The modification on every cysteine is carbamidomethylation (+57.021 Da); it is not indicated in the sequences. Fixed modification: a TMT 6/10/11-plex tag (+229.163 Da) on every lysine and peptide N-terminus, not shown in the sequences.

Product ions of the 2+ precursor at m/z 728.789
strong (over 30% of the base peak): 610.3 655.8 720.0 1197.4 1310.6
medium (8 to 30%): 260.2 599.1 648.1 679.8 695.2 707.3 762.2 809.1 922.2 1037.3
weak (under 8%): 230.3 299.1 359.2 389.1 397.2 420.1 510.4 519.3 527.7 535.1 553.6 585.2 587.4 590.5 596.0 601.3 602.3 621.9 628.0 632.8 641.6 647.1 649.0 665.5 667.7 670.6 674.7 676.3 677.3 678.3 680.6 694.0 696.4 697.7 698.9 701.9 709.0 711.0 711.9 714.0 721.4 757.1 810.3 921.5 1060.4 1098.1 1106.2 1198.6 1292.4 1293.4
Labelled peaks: 260.2 (y2) | 420.1 (y3) | 535.1 (y4) | 695.2 (y5) | 809.1 (y6) | 1098.1 (y8) | 359.2 (b1) | 519.3 (b2) | 648.1 (b3) | 762.2 (b4) | 922.2 (b5) | 1037.3 (b6) | 1197.4 (b7) | 1310.6 (b8) | 678.3 (y5-NH3) | 1293.4 (b8-NH3) | 720.0 (precursor-H2O++) | 649.0 (b3 iso1) | 696.4 (y5 iso1) | 810.3 (y6 iso1) | 1198.6 (b7 iso1)
Rank 1: ECENCDCLQ
Estimated confidence: 0.99
Could also be: none close
Modified residues: only the fixed ones
Elemental formula: C52[13C]4H90N15[15N]O23S3
Protein's organism: Mus musculus
Measured neutral mass: 1455.563 Da
Termini: one end was not made by the enzyme
Residues the ladder does not order: none

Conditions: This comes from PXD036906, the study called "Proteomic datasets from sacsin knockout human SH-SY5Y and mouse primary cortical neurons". organism=Mus musculus. Proteins were proteolysed with trypsin. MS/MS fragmentation: CID. The fragment scans are low resolution (about ±0.5 m/z).